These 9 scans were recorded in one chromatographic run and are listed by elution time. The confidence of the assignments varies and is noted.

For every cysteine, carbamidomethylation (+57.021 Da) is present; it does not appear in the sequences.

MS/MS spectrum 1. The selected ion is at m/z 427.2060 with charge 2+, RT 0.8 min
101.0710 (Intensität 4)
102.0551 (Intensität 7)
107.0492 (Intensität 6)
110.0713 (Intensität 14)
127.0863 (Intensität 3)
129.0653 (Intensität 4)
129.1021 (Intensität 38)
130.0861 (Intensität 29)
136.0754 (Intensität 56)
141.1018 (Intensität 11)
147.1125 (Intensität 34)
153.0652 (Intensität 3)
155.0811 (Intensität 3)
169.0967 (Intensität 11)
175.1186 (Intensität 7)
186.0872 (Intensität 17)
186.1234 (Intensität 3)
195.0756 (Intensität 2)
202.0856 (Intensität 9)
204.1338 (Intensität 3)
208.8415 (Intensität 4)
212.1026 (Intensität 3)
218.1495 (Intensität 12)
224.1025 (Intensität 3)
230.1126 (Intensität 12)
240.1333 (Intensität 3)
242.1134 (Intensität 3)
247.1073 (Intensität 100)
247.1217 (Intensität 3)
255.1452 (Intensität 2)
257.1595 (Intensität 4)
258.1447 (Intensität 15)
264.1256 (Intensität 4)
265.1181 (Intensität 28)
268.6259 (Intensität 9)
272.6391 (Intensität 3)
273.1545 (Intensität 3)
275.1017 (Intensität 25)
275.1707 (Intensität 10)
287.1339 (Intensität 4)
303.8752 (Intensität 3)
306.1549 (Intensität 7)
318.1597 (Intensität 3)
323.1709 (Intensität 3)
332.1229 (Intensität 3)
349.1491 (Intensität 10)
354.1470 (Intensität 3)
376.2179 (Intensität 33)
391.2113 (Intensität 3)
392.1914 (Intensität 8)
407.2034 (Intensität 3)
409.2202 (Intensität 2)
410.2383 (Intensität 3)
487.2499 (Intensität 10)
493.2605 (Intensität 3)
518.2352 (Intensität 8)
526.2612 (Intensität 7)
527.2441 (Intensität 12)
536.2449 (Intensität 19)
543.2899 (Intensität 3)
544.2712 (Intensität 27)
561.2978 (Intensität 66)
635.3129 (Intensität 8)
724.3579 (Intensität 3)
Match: EYGQTQK - strong
PTMs: none
Cleavages seen: 5 of 6
Residues the ladder does not order: G3-Q4
What each peak is:
147.1125  y1+ +K
275.1707  y2+ +Q
376.2179  y3+ +T
561.2978  y5+ +GQ
724.3579  y6+ +Y
129.1021  y1-H2O+
130.0861  y1-NH3+
257.1595  y2-H2O+
258.1447  y2-NH3+
487.2499  y4-NH3+
543.2899  y5-H2O+
544.2712  y5-NH3+
272.6391  y5-NH3++
275.1017  b2-H2O+
332.1229  b3-H2O+
102.0551  a1+
265.1181  a2+
186.0872  internal GQ
212.1026  internal QT-H2O
230.1126  internal QT
287.1339  internal GQT
349.1491  internal YGQ
101.0710  Q immonium
136.0754  Y immonium

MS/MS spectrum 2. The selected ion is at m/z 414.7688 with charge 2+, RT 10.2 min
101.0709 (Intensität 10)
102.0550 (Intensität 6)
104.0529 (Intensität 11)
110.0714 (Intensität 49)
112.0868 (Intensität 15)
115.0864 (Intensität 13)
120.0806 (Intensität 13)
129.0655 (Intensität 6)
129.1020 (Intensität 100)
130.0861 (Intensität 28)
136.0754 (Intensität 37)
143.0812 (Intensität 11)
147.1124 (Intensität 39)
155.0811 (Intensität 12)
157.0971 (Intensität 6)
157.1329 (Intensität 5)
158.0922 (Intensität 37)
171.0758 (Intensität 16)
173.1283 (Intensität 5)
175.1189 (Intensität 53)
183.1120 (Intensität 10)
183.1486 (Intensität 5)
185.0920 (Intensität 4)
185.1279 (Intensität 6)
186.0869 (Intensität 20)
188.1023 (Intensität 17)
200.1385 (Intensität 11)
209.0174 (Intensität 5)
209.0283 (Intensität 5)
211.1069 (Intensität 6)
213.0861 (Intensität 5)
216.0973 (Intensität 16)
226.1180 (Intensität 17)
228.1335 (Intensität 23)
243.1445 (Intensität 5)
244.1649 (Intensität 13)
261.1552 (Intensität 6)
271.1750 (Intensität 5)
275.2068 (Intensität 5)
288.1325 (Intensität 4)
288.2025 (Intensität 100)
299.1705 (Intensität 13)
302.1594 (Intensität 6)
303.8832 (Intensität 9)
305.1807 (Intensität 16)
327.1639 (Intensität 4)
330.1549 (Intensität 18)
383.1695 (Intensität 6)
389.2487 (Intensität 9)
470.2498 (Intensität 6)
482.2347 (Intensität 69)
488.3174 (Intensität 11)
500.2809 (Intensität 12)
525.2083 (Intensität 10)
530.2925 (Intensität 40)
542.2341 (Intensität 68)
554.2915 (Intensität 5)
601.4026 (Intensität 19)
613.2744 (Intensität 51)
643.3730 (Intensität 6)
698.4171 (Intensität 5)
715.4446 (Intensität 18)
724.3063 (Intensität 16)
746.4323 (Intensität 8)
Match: LNIVNKK - strong
PTMs: none
Cleavages seen: 6 of 6
Residues the ladder does not order: none
What each peak is:
147.1124  y1+ +K
275.2068  y2+ +K
389.2487  y3+ +N
488.3174  y4+ +V
601.4026  y5+ +I
715.4446  y6+ +N
228.1335  b2+ +LN
129.1020  y1-H2O+
130.0861  y1-NH3+
698.4171  y6-NH3+
211.1069  b2-NH3+
200.1385  a2+
Probably mixed in: NAIPQTGK (2+, m/z 414.73): b2+ 186.0869, b3+ 299.1705, y3+ 305.1807, y5+ 530.2925, y6+ 643.3730

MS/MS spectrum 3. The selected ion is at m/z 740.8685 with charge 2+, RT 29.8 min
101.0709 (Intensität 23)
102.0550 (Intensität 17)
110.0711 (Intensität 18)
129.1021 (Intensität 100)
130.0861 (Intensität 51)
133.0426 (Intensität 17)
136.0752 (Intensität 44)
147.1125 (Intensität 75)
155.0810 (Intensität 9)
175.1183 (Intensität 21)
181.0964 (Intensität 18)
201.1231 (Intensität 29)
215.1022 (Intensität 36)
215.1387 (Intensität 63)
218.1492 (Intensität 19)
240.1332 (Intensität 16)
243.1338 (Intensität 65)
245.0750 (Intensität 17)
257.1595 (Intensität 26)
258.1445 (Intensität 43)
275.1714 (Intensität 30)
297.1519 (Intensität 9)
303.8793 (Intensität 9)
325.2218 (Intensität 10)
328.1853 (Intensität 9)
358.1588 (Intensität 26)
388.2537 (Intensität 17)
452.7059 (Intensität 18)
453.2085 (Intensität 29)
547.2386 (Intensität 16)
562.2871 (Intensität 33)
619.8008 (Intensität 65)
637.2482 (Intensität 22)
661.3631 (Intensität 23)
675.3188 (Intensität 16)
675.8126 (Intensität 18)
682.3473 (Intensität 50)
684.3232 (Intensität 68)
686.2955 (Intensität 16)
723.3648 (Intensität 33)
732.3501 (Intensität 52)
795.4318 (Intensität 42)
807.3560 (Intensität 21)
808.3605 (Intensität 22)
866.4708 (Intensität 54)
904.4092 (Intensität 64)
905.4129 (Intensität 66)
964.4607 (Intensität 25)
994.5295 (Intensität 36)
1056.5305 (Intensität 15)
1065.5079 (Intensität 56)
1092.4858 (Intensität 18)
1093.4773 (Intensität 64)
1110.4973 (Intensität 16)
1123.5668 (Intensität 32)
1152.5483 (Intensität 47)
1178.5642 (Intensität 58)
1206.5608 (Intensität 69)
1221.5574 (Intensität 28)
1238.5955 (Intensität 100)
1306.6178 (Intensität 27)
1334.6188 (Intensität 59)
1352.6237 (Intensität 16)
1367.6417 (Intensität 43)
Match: unassigned

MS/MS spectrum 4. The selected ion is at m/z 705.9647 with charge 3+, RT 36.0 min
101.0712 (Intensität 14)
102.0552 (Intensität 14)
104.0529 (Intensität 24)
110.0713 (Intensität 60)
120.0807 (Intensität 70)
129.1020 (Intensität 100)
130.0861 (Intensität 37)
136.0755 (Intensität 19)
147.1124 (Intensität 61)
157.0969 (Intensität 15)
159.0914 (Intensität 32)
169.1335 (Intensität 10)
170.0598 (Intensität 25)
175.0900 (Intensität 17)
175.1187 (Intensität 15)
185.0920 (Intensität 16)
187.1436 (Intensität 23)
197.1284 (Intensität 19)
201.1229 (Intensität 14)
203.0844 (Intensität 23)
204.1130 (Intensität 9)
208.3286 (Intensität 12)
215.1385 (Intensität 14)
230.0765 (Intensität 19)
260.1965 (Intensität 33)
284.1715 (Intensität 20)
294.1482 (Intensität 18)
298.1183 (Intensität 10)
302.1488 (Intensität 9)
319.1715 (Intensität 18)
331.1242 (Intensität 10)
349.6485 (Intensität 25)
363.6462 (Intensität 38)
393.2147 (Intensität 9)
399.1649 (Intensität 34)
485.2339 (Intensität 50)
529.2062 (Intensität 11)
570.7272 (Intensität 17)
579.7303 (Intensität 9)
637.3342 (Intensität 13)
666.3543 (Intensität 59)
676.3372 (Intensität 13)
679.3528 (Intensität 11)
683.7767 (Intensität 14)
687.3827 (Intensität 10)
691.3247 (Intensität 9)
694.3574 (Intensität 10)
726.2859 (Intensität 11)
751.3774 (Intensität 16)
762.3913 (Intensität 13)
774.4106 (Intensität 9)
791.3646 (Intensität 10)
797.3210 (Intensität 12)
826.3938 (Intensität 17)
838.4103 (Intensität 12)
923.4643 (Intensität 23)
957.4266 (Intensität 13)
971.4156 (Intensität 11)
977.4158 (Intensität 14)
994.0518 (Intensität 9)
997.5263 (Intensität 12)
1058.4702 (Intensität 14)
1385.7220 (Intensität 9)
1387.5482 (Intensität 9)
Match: no confident match

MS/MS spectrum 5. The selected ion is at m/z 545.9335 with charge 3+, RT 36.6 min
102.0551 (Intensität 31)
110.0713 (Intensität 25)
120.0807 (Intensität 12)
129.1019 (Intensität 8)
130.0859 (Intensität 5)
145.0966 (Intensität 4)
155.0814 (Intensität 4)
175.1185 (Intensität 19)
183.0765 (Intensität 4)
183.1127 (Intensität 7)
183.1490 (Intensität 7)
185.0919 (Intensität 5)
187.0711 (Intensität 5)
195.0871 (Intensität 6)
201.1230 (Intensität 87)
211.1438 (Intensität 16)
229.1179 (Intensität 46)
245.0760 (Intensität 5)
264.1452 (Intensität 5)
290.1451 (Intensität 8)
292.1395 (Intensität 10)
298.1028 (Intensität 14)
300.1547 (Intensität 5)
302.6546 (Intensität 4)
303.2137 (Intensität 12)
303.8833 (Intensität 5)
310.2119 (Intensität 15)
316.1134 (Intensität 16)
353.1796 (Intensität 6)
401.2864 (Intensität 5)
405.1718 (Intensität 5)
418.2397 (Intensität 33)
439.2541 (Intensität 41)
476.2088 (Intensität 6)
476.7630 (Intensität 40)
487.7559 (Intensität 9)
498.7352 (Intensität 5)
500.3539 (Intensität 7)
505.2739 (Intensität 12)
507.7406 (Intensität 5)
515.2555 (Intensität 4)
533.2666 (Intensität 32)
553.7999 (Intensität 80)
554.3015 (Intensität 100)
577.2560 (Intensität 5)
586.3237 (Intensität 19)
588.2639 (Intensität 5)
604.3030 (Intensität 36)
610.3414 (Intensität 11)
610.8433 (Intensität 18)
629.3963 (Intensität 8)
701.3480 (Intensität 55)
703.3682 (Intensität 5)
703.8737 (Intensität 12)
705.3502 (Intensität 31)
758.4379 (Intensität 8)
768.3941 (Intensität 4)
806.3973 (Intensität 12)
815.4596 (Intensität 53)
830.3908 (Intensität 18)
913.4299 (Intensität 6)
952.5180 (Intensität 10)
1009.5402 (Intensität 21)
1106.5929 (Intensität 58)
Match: not identified

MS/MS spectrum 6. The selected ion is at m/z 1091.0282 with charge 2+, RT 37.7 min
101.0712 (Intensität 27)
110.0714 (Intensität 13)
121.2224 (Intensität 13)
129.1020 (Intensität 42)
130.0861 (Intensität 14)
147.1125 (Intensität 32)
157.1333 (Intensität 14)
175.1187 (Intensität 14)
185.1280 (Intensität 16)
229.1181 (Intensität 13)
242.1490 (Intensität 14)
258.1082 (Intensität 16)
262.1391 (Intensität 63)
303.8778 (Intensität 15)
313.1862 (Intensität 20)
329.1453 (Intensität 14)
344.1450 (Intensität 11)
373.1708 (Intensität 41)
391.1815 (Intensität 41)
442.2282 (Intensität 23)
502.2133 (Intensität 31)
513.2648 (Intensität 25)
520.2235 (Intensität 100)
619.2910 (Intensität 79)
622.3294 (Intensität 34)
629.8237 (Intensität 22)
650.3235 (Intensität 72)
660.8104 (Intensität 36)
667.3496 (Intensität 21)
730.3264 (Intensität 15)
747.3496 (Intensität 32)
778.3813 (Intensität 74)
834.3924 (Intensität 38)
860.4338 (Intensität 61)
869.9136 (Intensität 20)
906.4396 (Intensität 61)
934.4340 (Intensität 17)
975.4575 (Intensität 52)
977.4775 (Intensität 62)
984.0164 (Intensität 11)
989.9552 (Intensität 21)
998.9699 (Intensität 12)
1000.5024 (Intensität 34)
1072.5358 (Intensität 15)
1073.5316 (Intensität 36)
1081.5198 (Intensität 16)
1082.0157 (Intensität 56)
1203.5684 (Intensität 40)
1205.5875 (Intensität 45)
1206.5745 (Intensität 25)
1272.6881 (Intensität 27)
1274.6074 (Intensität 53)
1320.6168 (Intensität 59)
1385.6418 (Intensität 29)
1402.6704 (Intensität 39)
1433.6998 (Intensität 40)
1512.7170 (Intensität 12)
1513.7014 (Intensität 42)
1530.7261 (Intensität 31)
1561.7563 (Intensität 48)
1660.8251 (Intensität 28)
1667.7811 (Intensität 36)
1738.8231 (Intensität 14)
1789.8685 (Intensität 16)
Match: no confident match

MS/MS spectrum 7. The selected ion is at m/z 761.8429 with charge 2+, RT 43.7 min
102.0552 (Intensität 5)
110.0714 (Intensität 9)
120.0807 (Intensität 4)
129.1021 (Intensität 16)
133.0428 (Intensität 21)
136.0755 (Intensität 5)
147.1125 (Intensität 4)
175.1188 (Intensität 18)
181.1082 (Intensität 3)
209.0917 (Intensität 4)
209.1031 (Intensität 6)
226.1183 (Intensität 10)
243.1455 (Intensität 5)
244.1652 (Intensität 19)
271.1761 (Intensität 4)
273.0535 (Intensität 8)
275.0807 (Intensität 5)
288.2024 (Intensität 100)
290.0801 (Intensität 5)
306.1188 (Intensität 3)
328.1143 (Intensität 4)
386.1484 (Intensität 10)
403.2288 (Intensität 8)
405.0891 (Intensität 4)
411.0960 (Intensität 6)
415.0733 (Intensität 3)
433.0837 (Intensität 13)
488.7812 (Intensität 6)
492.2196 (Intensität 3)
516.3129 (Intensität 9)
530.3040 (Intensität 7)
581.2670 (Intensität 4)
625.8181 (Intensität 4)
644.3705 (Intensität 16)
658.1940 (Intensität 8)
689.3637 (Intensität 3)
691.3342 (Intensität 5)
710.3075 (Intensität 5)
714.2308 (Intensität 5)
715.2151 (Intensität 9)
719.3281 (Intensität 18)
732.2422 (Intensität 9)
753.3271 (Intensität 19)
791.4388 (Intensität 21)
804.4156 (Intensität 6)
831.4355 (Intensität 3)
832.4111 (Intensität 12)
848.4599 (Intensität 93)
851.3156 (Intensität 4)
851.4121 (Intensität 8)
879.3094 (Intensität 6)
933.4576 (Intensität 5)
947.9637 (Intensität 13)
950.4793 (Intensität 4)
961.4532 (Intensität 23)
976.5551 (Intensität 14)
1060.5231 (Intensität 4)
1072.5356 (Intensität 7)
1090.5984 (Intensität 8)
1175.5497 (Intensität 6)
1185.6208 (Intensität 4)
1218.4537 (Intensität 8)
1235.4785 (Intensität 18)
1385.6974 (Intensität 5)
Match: unassigned

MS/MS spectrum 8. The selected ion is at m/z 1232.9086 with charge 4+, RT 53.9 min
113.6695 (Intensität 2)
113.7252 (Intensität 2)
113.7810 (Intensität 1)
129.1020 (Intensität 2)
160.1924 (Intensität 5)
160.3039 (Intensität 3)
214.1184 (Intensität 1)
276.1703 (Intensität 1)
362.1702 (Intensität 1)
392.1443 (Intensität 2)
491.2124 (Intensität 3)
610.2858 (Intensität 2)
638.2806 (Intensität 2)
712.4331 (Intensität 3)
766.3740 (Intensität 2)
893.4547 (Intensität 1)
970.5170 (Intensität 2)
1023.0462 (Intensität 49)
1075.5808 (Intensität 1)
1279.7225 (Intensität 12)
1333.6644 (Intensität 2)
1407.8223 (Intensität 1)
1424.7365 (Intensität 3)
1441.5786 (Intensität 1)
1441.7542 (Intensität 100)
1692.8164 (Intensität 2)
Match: not identified

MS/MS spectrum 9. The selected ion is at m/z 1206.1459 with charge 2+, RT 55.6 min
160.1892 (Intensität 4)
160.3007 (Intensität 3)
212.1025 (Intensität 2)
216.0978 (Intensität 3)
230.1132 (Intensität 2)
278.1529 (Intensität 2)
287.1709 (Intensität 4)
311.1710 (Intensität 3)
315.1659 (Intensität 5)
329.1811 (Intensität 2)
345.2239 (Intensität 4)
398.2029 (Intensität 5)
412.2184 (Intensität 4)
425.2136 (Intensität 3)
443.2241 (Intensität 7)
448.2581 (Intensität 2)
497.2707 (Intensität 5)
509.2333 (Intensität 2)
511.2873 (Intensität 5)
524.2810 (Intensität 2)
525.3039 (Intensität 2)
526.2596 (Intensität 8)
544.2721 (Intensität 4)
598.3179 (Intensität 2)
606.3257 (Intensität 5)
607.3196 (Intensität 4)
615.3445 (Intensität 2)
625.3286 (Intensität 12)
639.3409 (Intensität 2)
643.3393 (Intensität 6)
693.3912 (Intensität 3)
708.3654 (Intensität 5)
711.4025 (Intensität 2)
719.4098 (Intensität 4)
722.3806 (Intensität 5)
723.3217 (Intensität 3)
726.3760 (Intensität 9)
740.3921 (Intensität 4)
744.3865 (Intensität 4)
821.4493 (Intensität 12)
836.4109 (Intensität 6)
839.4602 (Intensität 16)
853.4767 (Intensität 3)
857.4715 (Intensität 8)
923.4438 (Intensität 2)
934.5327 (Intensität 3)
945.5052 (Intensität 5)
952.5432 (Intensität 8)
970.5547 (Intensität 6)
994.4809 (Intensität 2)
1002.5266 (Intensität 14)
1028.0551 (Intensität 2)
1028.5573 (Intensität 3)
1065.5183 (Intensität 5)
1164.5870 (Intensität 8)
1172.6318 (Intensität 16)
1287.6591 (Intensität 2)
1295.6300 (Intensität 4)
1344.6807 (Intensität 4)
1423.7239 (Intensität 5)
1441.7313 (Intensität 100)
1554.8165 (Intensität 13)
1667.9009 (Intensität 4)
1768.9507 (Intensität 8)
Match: unassigned

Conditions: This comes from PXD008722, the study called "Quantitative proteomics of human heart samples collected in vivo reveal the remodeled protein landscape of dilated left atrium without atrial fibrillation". This sample is of Homo sapiens origin. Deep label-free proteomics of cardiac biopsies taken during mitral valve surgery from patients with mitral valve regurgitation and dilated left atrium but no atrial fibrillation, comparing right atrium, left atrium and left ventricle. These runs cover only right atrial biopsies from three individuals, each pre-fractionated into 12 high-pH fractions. Sample details: material: right atrium biopsy; clinical group: mitral valve regurgitation; fraction: 2. Enzymatic digestion was performed using trypsin. The peptide ions were fragmented by HCD; the mass spectrometer was Q Exactive.